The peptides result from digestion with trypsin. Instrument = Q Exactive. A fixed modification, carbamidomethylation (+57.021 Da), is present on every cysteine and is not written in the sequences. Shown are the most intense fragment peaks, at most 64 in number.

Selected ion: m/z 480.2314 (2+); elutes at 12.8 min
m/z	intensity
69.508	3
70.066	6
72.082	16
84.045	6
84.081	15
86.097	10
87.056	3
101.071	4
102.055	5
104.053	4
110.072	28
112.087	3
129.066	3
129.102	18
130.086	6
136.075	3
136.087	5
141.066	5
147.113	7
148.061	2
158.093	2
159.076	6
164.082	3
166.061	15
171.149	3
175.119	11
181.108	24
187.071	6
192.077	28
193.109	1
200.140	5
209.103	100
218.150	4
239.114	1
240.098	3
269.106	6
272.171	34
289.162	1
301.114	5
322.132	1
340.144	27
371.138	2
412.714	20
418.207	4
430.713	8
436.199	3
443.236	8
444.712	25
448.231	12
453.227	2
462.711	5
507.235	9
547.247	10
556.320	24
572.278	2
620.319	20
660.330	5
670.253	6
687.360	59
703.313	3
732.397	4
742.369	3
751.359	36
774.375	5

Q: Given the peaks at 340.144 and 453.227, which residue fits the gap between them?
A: A residue mass of 113.084, that of leucine or isoleucine (L/I), matches the observed gap of 113.083.

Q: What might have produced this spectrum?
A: {"AHMLANM[+15.9949]R": "confident, 99%"}

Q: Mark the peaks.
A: y1 = 175.119 | y3 = 436.199 | y4 = 507.235 | y5 = 620.319 | y6 = 751.359 | y7^2+ = 444.712 | b2 = 209.103 | b3 = 340.144 | b4 = 453.227 | y1-17 = 158.093 | y4-64 = 443.236 | y5-64 = 556.320 | y6-64 = 687.360 | y7-64^2+ = 412.714 | b3-18 = 322.132 | a2 = 181.108 | precursor-64^2+ = 448.231 | internal-HM = 269.106 | L/I immonium = 86.097 | N immonium = 87.056 | M immonium = 104.053 | H immonium = 110.072 | R-17 immonium = 112.087

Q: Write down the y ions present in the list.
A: y1, y3, y4, y5, y6 and y7.